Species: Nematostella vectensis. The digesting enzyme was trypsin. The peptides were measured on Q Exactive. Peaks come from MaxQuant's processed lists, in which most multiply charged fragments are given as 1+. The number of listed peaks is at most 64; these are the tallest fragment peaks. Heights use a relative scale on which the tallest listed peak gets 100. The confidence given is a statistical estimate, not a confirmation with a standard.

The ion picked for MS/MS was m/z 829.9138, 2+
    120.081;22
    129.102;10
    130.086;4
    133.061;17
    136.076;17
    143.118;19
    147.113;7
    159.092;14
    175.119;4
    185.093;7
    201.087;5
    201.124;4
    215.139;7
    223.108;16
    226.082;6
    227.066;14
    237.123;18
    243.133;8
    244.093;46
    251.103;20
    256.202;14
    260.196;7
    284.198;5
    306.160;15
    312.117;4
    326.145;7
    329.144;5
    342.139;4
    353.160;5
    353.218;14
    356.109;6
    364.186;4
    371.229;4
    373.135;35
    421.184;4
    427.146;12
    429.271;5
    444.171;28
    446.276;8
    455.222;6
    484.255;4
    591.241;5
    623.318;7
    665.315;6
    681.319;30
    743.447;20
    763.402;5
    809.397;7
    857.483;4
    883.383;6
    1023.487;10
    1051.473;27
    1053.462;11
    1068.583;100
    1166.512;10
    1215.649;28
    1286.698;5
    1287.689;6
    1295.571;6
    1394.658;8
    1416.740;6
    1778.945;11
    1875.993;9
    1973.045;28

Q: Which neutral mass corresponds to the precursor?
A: Applying (m/z − 1.00728) × 2 yields 1657.813 Da.

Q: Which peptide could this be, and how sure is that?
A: DQEAFPNNPSLWLK (confidence 0.99)

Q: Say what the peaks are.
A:
120.081	imm F
129.102	y1-H2O
130.086	y1-NH3
147.113	y1
159.092	imm W
185.093	internal PS
201.087	internal EA
201.124	internal SL
226.082	b2-H2O
227.066	b2-NH3
244.093	b2
260.196	y2
326.145	internal PNN
329.144	internal QEA
356.109	b3-NH3
373.135	b3
427.146	b4-NH3
444.171	b4
446.276	y3
484.255	internal PSLW
591.241	b5
623.318	internal PNNPSL
743.447	y6
763.402	y13-H2O^2
857.483	y7
1068.583	y9
1215.649	y10
1286.698	y11

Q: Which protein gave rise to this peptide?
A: Transmembrane protein 214 (NEMVEDRAFT_v1g244785, A7SEU8), residues 124 to 137.

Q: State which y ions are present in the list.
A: y1, y2, y3, y6, y7, y9, y10 and y11.

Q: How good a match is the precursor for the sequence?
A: The calculated value is m/z 829.9123, and the resulting error is +1.8 ppm.